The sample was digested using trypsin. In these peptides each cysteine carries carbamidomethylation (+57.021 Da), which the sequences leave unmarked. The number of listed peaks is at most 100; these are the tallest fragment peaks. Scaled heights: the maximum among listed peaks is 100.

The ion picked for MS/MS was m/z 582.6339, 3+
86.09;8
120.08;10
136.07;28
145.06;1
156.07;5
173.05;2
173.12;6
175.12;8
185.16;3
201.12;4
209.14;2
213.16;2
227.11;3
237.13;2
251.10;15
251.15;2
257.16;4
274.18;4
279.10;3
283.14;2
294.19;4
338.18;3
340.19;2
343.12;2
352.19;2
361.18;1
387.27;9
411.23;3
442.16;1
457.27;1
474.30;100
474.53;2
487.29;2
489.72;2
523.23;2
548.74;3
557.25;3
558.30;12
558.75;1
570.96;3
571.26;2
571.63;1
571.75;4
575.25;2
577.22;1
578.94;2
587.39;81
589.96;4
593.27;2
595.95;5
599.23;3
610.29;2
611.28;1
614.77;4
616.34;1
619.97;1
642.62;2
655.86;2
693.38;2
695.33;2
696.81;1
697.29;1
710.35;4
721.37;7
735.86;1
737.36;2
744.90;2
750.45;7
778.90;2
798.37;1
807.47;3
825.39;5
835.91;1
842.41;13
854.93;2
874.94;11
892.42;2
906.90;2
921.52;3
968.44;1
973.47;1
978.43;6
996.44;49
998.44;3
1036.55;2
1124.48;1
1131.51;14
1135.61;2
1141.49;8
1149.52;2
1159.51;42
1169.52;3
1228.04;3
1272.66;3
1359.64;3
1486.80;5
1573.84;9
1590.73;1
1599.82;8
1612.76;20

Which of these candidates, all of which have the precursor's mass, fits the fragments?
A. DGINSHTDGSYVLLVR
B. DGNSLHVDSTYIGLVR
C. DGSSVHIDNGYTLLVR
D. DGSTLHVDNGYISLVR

Pick D, DGSTLHVDNGYISLVR.

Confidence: near certain
Matched peaks: {"b2": 173.05, "y1": 175.12, "internal LV": 213.16, "y2-NH3": 257.16, "y2": 274.18, "y5++": 294.19, "b4-H2O": 343.12, "y3": 387.27, "y4-NH3": 457.27, "y4": 474.30, "b10-H2O++": 489.72, "b11-NH3++": 571.75, "y5": 587.39, "b6-H2O": 593.27, "b6": 611.28, "y12++": 693.38, "b7": 710.35, "y6": 750.45, "y14-NH3++": 778.90, "y7": 807.47, "b8": 825.39, "y8": 921.52, "a10": 968.44, "b10-H2O": 978.43, "b10": 996.44, "y9": 1036.55, "a11": 1131.51, "y10": 1135.61, "b11-H2O": 1141.49, "b11": 1159.51, "y11": 1272.66, "y13": 1486.80, "y14": 1573.84}